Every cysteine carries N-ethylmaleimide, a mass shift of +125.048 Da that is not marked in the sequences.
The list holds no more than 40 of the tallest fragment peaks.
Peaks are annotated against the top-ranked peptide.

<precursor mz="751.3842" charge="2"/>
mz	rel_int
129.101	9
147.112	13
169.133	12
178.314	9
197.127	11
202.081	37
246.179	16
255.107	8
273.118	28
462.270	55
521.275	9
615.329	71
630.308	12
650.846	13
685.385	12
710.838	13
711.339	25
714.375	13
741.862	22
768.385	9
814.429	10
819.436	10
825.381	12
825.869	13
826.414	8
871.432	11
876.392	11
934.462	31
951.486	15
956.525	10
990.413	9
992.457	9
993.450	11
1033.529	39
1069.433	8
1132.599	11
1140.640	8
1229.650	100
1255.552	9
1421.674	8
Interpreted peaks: 147.112: y1 +K, 462.270: y4 +PAF, 819.436: y8, 934.462: y9 +D, 1033.529: y10 +V, 1132.599: y11 +V, 1229.650: y12 +P, 615.329: y12++, 650.846: y13++ +A, 202.081: b2 +NS, 273.118: b3 +A, 129.101: y1-H2O, 255.107: b3-H2O, 169.133: int PV-CO, 197.127: int PV
Hits:
1. NSAPVVDSNGVPAFK | 0.99
Modifications: none; Mass error: -2.3 ppm; Intensity explained: 61%; Backbone bonds with an ion: 8 of 14; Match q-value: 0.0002; Observed mass: 1500.754 Da; Peptide ends: one end was not made by the enzyme; Order taken from the database: N1-S2, S8-V11, P12-F14

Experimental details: Species in the dataset: Yarrowia lipolytica and Rhodotorula toruloides. Proteins were proteolysed with trypsin. Fragmentation: HCD.